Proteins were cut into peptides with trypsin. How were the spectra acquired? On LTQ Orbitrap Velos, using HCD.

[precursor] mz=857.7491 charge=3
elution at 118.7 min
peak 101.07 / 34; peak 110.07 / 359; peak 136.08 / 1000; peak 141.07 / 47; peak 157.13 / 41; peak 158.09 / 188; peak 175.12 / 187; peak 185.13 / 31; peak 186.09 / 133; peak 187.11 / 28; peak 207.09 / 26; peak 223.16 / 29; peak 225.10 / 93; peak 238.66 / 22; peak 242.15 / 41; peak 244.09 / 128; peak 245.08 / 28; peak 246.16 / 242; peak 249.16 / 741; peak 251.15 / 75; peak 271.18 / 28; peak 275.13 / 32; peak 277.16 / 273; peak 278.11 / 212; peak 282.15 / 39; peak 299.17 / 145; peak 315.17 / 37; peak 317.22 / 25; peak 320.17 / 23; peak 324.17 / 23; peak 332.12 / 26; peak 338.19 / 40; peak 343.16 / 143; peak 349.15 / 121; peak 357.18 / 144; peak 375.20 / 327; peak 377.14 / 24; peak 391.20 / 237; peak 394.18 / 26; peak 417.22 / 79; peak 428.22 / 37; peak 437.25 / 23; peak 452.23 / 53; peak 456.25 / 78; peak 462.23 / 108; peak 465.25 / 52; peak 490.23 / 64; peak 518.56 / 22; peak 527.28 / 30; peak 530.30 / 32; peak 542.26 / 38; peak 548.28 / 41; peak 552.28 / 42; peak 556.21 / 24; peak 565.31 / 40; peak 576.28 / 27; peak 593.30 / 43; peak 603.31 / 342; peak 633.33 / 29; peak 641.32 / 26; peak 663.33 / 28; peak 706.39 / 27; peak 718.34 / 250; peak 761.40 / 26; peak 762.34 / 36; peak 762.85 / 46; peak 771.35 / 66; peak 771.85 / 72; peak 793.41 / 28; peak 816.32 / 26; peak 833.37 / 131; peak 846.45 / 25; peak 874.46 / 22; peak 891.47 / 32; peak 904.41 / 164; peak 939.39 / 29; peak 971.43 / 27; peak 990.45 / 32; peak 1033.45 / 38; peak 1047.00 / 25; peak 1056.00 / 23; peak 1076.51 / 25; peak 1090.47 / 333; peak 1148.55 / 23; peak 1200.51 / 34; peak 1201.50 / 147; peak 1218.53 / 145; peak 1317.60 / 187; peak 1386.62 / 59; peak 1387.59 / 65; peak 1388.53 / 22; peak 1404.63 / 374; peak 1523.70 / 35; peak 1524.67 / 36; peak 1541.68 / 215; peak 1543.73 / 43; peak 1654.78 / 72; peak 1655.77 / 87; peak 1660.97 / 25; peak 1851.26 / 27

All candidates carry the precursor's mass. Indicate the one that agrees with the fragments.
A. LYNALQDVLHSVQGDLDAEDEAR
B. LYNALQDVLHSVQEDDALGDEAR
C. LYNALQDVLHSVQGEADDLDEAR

C, sequence LYNALQDVLHSVQGEADDLDEAR. Number of matched b and y ions: 15 for A, 14 for B and 19 for C.

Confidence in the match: 99%
Peak labels: 175.12: y(1); 246.16: y(2); 375.20: y(3); 490.23: y(4); 603.31: y(5); 718.34: y(6); 833.37: y(7); 904.41: y(8); 1033.45: y(9); 1090.47: y(10); 1218.53: y(11); 1317.60: y(12); 1404.63: y(13); 1541.68: y(14); 771.35: y(14)++; 1654.78: y(15); 277.16: b(2); 391.20: b(3); 462.23: b(4); 158.09: y(1)-NH3; 1200.51: y(11)-H2O; 1201.50: y(11)-NH3; 1386.62: y(13)-H2O; 1387.59: y(13)-NH3; 1524.67: y(14)-NH3; 762.34: y(14)-H2O++; 990.45: y(18)-NH3++; 1047.00: y(19)-NH3++; 761.40: b(14)-NH3++; 249.16: a(2); 157.13: internal-AL-CO; 185.13: internal-AL; 186.09: internal-NA; 187.11: internal-SV; 207.09: internal-HS-H2O; 223.16: internal-LH-CO; 225.10: internal-HS; 242.15: internal-LQ; 244.09: internal-QD; 245.08: internal-DE; 251.15: internal-LH; 278.11: internal-YN; 299.17: internal-NAL; 315.17: internal-SVQ; 324.17: internal-HSV; 338.19: internal-LHS; 343.16: internal-QDV; 349.15: internal-YNA; 357.18: internal-LQD; 428.22: internal-ALQD; 437.25: internal-VLHS; 452.23: internal-HSVQ; 456.25: internal-LQDV; 465.25: internal-DVLH; 101.07: immonium Q; 110.07: immonium H; 136.08: immonium Y; 771.85: y(14)++ isotope